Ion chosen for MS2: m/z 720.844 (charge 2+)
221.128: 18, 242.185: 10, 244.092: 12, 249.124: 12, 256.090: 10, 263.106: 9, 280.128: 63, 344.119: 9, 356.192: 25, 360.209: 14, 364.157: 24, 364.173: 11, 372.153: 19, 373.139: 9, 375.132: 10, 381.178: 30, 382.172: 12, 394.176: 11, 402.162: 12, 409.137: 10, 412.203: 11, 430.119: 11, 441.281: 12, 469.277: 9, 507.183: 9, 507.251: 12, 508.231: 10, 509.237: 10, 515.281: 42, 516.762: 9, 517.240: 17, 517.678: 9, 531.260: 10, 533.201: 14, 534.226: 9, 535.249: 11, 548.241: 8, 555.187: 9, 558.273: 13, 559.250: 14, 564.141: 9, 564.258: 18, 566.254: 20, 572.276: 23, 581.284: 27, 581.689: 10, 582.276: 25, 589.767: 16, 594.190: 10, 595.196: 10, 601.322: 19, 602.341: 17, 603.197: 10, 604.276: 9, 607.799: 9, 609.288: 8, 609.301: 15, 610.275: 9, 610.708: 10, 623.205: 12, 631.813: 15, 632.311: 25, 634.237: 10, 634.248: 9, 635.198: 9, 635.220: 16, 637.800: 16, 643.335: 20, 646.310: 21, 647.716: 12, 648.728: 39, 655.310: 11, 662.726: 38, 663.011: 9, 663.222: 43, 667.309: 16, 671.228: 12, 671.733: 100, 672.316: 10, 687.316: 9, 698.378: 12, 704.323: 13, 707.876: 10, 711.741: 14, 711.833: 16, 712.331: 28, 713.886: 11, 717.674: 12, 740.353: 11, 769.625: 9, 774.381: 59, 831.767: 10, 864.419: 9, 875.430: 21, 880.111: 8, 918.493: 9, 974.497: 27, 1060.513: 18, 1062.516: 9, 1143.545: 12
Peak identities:
* 280.13 = y(2) +FN
* 381.18 = y(3) +T
* 509.24 = y(4) +Q
* 566.25 = y(5) +G
* 667.31 = y(6) +T
* 242.19 = b(2) +LK
* 515.28 = b(5) +ASD
* 643.34 = b(6) +Q
* 774.38 = b(7) +M
* 875.43 = b(8) +T
* 1060.51 = b(10) +GQ
* 581.28 = b(11)(2+) +T
* 263.11 = y(2)-NH3
* 364.16 = y(3)-NH3
* 548.24 = y(5)-H2O
* 1143.55 = b(11)-H2O
* 572.28 = b(11)-H2O(2+)
* 646.31 = b(12)-NH3(2+)
* 711.83 = prec-H2O(2+)
* 712.33 = prec-NH3(2+)
* 375.13 = int. DQM
* 402.16 = int. ASDQ
Assignment: LKASDQMTGQTFN
P(correct): 99%
Chemical formula: C60H97N17O22S
Intensity explained: 31%
Bonds covered: 8 of 12
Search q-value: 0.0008
Precursor neutral mass: 1439.673 Da
Specificity: one end was not made by the enzyme
Order taken from the database: L1-K2, A3-D5, F12-N13

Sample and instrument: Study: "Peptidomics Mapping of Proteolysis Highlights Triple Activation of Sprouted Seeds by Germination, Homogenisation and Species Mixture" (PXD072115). The instrument used was timsTOF Pro.